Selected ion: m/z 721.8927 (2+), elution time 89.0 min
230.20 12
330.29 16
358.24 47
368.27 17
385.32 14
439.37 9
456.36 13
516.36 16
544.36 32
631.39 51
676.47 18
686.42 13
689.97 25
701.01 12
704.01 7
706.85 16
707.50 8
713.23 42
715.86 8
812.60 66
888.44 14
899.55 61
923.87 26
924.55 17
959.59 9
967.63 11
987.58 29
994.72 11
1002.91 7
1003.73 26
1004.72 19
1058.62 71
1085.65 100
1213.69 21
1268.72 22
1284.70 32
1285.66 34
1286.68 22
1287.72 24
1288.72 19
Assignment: (tmt)-QWSPC(cam)VAPLR
ID confidence: 99%
Calculated mass: 1441.7703 Da | Explained intensity: 62% | Protein match: Kelch repeat and BTB domain-containing protein 11 (KBTBD11, O94819) | Location: 533-542 | Taxon: Homo sapiens | Precursor neutral mass: 1441.771 Da
Fragment assignments: a1 330.29 | b1 or y6++ 358.24 | y3-NH3 368.27 | y3 385.32 | y4-NH3 439.37 | y4 456.36 | a2 516.36 | b2 544.36 | b3 631.39 | p-H2O++ 713.23 | y7 812.60 | b5 888.44 | y8 899.55 | a6 959.59 | b6 987.58 | b7 1058.62 | y9 1085.65 | b9 1268.72

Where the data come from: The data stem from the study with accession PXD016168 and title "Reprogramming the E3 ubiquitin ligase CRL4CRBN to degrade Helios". Sample origin: Homo sapiens. Recorded for this sample: run type: fraction series; strain: Jurkat; material: cells; health: T-cell acute lymphoblastic leukemia cell line; time: 4 hours; tmt channels: vehicle (DMSO) x3, ALV1 1 µM, ALV2 1 µM; fraction: 10. Digestion protease: trypsin. Spectra were recorded on Orbitrap Fusion Lumos using CID fragmentation. Fragments were measured at unit resolution, so match them within 0.5 m/z.